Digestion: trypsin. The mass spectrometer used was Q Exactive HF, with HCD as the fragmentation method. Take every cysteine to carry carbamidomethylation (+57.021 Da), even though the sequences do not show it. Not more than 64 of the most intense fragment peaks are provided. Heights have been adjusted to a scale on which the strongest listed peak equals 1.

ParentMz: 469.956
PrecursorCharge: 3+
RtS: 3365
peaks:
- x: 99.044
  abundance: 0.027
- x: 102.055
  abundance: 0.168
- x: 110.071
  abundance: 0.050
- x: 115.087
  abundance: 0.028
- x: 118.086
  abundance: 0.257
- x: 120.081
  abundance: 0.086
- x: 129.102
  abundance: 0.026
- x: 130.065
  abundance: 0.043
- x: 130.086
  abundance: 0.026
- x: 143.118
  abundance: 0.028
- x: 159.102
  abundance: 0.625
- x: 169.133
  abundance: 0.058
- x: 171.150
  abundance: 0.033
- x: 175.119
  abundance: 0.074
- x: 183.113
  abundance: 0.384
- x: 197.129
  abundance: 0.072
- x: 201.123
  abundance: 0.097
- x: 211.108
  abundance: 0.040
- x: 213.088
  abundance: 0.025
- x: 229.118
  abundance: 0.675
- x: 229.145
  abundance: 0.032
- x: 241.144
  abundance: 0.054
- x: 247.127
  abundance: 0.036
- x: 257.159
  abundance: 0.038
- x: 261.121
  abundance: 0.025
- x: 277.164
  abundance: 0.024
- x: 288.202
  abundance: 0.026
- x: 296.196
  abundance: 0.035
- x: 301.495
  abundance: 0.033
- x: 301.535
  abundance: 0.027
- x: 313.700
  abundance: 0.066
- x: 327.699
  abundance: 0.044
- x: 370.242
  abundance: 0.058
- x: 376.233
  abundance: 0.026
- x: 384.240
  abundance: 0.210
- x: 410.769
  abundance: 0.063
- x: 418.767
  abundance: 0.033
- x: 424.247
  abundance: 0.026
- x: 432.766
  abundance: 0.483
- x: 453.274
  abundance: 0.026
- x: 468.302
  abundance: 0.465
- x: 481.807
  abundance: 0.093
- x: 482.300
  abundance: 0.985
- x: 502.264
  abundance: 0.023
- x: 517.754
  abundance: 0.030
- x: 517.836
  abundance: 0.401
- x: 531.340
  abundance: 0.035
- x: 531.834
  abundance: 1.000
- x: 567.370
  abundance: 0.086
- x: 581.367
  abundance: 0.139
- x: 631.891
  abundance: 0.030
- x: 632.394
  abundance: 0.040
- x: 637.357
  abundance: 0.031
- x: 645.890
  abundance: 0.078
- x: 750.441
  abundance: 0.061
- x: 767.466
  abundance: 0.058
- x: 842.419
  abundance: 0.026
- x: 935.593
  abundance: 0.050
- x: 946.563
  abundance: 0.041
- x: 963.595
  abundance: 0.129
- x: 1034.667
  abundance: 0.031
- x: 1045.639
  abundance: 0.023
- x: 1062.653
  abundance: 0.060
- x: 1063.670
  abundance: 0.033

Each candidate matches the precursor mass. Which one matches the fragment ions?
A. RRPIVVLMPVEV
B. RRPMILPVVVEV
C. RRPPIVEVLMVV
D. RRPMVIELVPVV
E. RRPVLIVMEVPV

The answer is B, RRPMILPVVVEV.

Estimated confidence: very high
Peak assignments:
y1+	118.086
y2+	247.127
b5++	327.699
b6+	767.466
b6++	384.240
b7++	432.766
b8+	963.595
b8++	482.300
b9+	1062.653
b9++	531.834
b10++	581.367
b11++	645.890
y2-H2O+	229.118
b5-NH3+	637.357
b6-NH3+	750.441
b8-NH3+	946.563
b9-NH3+	1045.639
a8+	935.593
a9+	1034.667
internal-PV-CO	169.133
internal-PV	197.129
internal-PVV	296.196
imm(E)	102.055